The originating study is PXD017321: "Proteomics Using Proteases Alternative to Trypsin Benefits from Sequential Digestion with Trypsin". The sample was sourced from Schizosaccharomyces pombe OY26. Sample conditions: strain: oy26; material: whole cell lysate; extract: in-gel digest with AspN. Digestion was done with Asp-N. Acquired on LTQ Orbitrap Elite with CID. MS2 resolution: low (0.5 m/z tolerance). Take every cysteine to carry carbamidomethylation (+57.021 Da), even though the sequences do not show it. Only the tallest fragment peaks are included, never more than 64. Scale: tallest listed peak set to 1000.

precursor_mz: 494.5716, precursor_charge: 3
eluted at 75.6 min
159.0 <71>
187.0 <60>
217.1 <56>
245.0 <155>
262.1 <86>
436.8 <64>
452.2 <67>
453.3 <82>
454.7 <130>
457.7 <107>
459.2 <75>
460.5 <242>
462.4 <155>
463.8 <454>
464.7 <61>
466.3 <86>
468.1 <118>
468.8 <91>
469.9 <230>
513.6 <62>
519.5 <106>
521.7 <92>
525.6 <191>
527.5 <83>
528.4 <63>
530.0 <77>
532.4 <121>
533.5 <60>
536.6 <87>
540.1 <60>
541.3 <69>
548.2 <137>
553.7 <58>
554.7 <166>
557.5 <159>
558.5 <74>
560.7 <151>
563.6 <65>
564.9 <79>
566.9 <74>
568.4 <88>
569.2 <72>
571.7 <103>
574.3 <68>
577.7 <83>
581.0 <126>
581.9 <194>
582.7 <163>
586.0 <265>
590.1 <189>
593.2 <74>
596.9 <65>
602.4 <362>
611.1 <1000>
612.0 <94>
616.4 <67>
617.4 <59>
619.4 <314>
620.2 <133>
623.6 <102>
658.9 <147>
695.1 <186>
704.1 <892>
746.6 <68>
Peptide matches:
  DETSRKNFELWG (0.99)
Modifications: none | Chemical formula: C65H96N18O22 | Theoretical neutral mass: 1480.6947 Da | Intensity explained: 29% | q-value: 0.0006 | Protein's organism: Schizosaccharomyces pombe | Order not shown by the fragments: D1-E2, T3-S4, R5-L10
Ion assignments:
159.0 <71> [immonium W]
187.0 <60> [unassigned]
217.1 <56> [unassigned]
245.0 <155> [b2]
262.1 <86> [y2]
436.8 <64> [unassigned]
452.2 <67> [unassigned]
453.3 <82> [unassigned]
454.7 <130> [unassigned]
457.7 <107> [unassigned]
459.2 <75> [unassigned]
460.5 <242> [unassigned]
462.4 <155> [unassigned]
463.8 <454> [unassigned]
464.7 <61> [unassigned]
466.3 <86> [unassigned]
468.1 <118> [unassigned]
468.8 <91> [unassigned]
469.9 <230> [unassigned]
513.6 <62> [unassigned]
519.5 <106> [unassigned]
521.7 <92> [unassigned]
525.6 <191> [y8^2]
527.5 <83> [unassigned]
528.4 <63> [unassigned]
530.0 <77> [unassigned]
532.4 <121> [unassigned]
533.5 <60> [unassigned]
536.6 <87> [unassigned]
540.1 <60> [unassigned]
541.3 <69> [unassigned]
548.2 <137> [unassigned]
553.7 <58> [unassigned]
554.7 <166> [unassigned]
557.5 <159> [unassigned]
558.5 <74> [unassigned]
560.7 <151> [unassigned]
563.6 <65> [unassigned]
564.9 <79> [unassigned]
566.9 <74> [unassigned]
568.4 <88> [unassigned]
569.2 <72> [unassigned]
571.7 <103> [unassigned]
574.3 <68> [unassigned]
577.7 <83> [unassigned]
581.0 <126> [unassigned]
581.9 <194> [unassigned]
582.7 <163> [unassigned]
586.0 <265> [unassigned]
590.1 <189> [unassigned]
593.2 <74> [unassigned]
596.9 <65> [unassigned]
602.4 <362> [unassigned]
611.1 <1000> [b10^2]
612.0 <94> [unassigned]
616.4 <67> [unassigned]
617.4 <59> [unassigned]
619.4 <314> [y10^2]
620.2 <133> [unassigned]
623.6 <102> [unassigned]
658.9 <147> [unassigned]
695.1 <186> [unassigned]
704.1 <892> [b11^2]
746.6 <68> [unassigned]